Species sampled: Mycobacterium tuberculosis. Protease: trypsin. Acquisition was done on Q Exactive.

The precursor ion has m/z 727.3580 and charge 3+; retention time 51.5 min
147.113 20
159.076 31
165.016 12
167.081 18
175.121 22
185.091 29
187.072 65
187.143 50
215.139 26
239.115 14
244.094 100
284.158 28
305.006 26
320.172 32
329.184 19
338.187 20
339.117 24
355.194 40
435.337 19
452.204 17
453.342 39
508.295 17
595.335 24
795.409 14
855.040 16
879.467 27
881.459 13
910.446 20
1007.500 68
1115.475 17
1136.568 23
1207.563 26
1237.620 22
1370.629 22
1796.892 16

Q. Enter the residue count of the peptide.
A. Residue count: 21.

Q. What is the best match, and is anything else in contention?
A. DAGLPSVAVYAEPDAESPHVR - 0.99

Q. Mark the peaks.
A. 159.076 a2, 175.121 y1, 187.072 b2, 244.094 b3, 508.295 y4, 595.335 y5, 795.409 y7, 910.446 y8, 1007.500 y9, 1207.563 y11, 1370.629 y12